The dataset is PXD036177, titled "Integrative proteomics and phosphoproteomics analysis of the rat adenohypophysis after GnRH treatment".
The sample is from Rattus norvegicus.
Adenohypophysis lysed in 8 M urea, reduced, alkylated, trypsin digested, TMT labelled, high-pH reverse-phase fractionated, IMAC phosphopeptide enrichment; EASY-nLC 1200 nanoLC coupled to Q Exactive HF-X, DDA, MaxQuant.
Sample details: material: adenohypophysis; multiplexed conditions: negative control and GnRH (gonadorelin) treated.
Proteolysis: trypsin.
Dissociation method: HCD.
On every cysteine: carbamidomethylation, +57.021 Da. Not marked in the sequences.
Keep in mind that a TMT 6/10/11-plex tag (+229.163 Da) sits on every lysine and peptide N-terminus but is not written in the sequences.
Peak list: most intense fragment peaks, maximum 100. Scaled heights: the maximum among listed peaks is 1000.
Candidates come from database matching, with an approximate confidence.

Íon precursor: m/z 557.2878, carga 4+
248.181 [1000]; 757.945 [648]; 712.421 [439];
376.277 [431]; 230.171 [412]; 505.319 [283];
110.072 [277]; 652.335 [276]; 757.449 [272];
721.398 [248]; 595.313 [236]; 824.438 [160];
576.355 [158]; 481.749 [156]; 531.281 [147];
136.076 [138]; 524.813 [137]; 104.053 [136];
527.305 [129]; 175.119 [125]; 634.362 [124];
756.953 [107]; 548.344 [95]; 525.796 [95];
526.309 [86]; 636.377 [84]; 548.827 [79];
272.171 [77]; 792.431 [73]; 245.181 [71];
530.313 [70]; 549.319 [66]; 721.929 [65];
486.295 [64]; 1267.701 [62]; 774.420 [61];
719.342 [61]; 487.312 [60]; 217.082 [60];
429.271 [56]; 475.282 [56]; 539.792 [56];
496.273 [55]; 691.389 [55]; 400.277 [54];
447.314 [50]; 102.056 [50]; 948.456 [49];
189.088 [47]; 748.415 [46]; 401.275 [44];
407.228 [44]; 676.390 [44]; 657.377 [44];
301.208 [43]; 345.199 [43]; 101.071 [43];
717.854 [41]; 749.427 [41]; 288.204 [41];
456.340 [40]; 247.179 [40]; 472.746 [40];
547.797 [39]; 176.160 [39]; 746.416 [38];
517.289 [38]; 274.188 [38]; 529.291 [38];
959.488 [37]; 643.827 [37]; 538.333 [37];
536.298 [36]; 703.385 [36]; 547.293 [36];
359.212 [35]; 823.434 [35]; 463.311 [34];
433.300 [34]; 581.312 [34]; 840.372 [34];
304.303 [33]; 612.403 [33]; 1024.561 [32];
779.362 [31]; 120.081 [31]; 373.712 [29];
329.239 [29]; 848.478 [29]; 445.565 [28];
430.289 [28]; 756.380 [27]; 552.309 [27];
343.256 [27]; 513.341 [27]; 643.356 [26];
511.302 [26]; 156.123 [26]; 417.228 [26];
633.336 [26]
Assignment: EHHLSEVQNMASEEK, probability 0.99
Elemental formula: C88[13C]8H154N24[15N]2O32S
Monoisotopic mass: 2225.1152 Da
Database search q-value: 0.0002
From protein: Isocitrate dehydrogenase [NAD] subunit beta, mitochondrial (Idh3B, Q68FX0)
Position in protein: 82-96
Taxon: Rattus norvegicus
Precursor neutral mass: 2225.122 Da
Annotated peaks: 101.071 immonium Q, 102.056 immonium E, 104.053 immonium M, 110.072 immonium H, 230.171 intact tag, 359.212 b_1, 373.712 b_4++, 376.277 y_1, 417.228 b_5++, 472.746 b_6-H2O++, 481.749 b_6++, 487.312 y_2-H2O, 496.273 b_2, 505.319 y_2, 531.281 b_7++, 595.313 b_8++, 633.336 b_3, 634.362 y_3, 643.827 b_9-NH3++, 652.335 b_9++, 703.385 y_4-H2O, 717.854 b_10++, 721.398 y_4, 746.416 b_4, 774.420 y_5-H2O, 792.431 y_5